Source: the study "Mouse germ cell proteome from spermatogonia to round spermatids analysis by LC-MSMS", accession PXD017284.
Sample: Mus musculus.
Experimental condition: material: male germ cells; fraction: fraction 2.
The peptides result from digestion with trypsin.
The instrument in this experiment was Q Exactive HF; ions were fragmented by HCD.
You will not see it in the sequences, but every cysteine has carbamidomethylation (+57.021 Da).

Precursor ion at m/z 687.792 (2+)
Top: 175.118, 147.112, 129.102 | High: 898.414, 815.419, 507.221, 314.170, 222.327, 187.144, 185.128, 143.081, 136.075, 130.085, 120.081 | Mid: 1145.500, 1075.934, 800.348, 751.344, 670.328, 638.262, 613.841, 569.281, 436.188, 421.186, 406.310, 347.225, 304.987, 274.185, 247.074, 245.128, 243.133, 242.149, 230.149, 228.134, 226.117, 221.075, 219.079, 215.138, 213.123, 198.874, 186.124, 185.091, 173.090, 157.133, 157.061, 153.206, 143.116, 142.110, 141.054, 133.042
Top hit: AASSCFLMACEK
Certainty: 0.99
Modified residues: only the fixed ones | Molecular formula: C56H91N15O19S3 | Monoisotopic mass: 1373.5778 Da | Backbone bonds with an ion: 7 of 11 | Species: Mus musculus | Order not shown by the fragments: S3-C5, C10-E11
Ions assigned: y1-H2O at 129.102 | y1 at 147.112 | immonium F at 120.081 | y4 at 507.221 | b2 at 143.081 | y7 at 898.414 | y1-NH3 at 130.085 | y3 at 436.188 | y5 at 638.262 | immonium C(cam) at 133.042 | y6 at 751.344 | internal CFL at 421.186